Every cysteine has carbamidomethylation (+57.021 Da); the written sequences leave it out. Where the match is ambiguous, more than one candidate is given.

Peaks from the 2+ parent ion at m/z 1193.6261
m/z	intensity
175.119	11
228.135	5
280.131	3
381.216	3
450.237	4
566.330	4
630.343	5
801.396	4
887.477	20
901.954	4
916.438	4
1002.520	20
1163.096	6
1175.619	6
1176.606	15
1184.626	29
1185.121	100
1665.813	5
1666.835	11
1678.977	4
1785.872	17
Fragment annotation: 175.119 y1 +R | 630.343 y5 | 887.477 y7 +RT | 1002.520 y8 +D | 901.954 y16^2 | 228.135 b2 +QV | 801.396 y14-17^2 | 1785.872 y16-17 | 381.216 b4-17 | 566.330 b6-18 | 1184.626 precursor-18^2 | 1185.121 precursor-17^2
Hits: {"QVLGSVPSTTVLSDDRTPLMNR": "good"}
Mods: none
Molecular formula: C100H172N30O35S
Mass error: +2.3 ppm
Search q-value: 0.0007
Source protein: Protease FtsH subunit HflC (Pden_3671, A1B894)
Protein positions: 127-148
Stretches of unproven order: Q1-V2, L3-V6, P7-D14, R16-T17, P18-N21

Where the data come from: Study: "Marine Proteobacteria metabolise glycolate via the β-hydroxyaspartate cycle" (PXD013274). The sample was taken from Paracoccus denitrificans PD1222. Experimental condition: strain: PD1222; material: cells; time: mid-exponential phase; extract: SDS lysate, tryptic peptides (SP3). The digest was prepared with trypsin. Measured on Q Exactive.